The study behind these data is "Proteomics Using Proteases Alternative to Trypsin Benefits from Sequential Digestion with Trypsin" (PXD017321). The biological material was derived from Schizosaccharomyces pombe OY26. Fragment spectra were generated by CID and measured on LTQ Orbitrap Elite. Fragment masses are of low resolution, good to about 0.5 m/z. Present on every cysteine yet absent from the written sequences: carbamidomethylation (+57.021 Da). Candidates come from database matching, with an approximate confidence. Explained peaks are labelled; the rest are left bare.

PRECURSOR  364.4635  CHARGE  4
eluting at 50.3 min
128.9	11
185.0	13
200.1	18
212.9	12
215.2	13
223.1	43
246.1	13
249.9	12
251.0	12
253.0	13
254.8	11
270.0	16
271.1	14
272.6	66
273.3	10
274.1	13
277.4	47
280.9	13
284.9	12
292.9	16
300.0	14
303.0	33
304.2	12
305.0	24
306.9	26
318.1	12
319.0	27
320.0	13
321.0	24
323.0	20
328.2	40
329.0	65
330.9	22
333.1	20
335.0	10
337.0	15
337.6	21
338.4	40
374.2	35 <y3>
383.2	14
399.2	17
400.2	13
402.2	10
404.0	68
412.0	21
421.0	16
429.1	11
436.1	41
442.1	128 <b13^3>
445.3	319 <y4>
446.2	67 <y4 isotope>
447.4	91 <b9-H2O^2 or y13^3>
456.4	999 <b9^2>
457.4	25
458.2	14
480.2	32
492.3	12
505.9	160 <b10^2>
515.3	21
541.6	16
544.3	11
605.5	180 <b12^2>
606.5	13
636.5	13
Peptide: DGKKVNPTAVAKNL, probability 0.99
Modified residues: none; Formula: C63H111N19O20; Precursor error: -0.3 ppm; Share of listed intensity explained: 63%; Backbone bonds with an ion: 5 of 13; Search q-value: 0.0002; Protein: Small ribosomal subunit protein eS26B (rps2602, Q9UTG4); Residues: 106-119; Protein's organism: Schizosaccharomyces pombe; Precursor neutral mass: 1453.825 Da; Order not shown by the fragments: D1-A9